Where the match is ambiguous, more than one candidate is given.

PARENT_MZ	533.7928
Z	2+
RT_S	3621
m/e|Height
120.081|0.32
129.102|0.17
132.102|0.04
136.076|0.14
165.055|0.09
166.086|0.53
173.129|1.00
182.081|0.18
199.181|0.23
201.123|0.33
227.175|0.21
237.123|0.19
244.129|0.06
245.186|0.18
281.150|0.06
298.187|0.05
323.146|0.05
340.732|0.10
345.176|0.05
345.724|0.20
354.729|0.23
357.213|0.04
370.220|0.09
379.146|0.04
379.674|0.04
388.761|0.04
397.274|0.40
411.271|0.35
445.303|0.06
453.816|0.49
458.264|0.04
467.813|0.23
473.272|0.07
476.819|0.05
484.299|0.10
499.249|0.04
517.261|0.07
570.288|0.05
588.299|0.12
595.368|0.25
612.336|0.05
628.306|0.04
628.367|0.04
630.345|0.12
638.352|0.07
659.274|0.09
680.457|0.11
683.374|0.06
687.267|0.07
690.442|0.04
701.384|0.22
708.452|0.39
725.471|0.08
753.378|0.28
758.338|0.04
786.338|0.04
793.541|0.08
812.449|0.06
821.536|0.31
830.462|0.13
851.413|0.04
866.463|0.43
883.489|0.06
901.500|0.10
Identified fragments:
y1 +F 166.086
y2 +A 237.123
y6 638.352
y7 +D 753.378
y8 +I 866.463
b2 +SL 201.123
b8 830.462
b9 +A 901.500
b8-18 812.449
b9-18 883.489
a2 173.129
internal TAA 244.129
internal DKT 345.176
internal IDK 357.213
internal IDKT 458.264
F immonium 120.081
Best match: SLIDKTTAAF
Confidence: 0.99
Close rivals: none in contention
Elemental formula: C48H79N11O16 | Calculated monoisotopic mass: 1065.5706 Da | Protein match: U1 small nuclear ribonucleoprotein C (SNRPC, P09234) | Residues: 48-57 | Taxon: Homo sapiens | Measured neutral mass: 1065.571 Da | Order not fixed by the main ion series: S1-L2, K5-A8
Another precursor seems to contribute: VRNPKILLL (2+), giving y1 132.102, y2 245.186, b3 370.220, b5 595.368, b6 708.452, b7 821.536

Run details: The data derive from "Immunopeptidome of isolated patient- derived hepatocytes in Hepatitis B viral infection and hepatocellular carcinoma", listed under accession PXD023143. Taxonomy: Homo sapiens. Conditions of this sample: extract: HLA-I bound peptides (immunoprecipitation). Protease digestion: not performed. Instrument used: Orbitrap Fusion Lumos. Fragmentation used: HCD.